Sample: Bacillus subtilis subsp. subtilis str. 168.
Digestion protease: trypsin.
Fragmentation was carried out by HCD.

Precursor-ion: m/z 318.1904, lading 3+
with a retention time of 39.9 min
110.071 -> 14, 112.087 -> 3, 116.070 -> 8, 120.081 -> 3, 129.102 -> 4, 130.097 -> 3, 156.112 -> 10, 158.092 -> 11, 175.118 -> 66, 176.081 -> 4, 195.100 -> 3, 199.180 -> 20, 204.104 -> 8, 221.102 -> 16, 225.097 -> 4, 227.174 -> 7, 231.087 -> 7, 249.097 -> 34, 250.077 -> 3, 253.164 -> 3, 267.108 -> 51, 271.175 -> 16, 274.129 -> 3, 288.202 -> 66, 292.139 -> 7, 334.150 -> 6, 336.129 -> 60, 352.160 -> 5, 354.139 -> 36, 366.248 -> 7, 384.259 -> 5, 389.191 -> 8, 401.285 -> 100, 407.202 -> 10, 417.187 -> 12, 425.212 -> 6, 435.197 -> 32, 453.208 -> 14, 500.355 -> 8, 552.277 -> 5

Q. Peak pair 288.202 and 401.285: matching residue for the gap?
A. The spacing comes out at 113.083. That corresponds to leucine or isoleucine (L/I), residue mass 113.084.

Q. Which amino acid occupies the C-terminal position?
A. Arginine (R)

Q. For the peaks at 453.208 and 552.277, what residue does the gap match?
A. They sit 99.069 apart, and that matches valine (V) (residue mass 99.068).

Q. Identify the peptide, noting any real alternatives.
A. EHSVVLIR
Assignment confidence: 0.99

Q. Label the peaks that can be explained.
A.
mz,ion
110.071,imm H
112.087,imm R-NH3
158.092,y1-NH3
175.118,y1
199.180,internal LI-CO
225.097,internal HS
227.174,internal LI
249.097,b2-H2O
267.108,b2
271.175,y2-NH3
288.202,y2
336.129,b3-H2O
354.139,b3
384.259,y3-NH3
401.285,y3
425.212,a4
435.197,b4-H2O
453.208,b4
500.355,y4
552.277,b5

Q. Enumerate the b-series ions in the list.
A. b2, b3, b4 and b5.

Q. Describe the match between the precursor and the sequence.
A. With a calculated m/z of 318.1907, the error comes to -0.8 ppm.

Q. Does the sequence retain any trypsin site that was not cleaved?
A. None.